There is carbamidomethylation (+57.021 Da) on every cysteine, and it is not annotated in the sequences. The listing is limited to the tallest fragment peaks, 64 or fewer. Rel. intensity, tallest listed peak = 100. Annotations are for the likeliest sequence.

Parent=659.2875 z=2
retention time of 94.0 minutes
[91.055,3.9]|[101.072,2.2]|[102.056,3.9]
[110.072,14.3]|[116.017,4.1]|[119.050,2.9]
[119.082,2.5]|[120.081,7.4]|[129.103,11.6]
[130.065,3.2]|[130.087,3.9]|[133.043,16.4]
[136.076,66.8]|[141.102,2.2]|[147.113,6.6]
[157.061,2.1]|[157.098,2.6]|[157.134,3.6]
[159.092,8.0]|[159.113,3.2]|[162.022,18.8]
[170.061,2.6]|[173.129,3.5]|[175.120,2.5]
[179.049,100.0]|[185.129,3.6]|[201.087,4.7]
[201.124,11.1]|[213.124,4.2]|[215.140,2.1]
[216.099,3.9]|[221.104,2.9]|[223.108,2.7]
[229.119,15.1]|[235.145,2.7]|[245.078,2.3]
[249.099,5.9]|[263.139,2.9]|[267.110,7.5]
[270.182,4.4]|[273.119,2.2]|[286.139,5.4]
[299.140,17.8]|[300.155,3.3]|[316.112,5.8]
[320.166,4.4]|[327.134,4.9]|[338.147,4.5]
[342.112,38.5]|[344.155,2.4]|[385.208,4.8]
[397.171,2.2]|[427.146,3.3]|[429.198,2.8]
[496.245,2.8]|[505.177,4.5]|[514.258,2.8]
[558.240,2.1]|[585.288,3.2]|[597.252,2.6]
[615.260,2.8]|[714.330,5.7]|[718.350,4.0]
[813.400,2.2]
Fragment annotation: 102.056: Imm-E, 129.103: internal GV-CO, 133.043: Imm-C(cam), 136.076: Imm-Y, 157.098: internal GV, 179.049: y1+, 201.087: internal EA, 201.124: a2+, 229.119: b2+, 235.145: internal VY-CO, 245.078: internal ED, 263.139: internal VY, 270.182: internal LGV, 286.139: internal DLG, 299.140: internal YY-CO, 300.155: b3+, 316.112: internal AED, 327.134: internal YY, 342.112: y2+, 385.208: internal DLGV, 429.198: b4+, 505.177: y3+, 714.330: b7+, 813.400: b8+
Sequence: VEAEDLGVYYC
Match confidence: confident
Mods: only the fixed ones | Monoisotopic mass: 1316.5595 Da | Matched intensity: 67% | Cleavage: one end was not made by the enzyme | Residues the ladder does not order: V1-E2, D5-G7

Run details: The proteins had been digested by trypsin. Acquisition details: instrument Q Exactive HF, fragmentation HCD.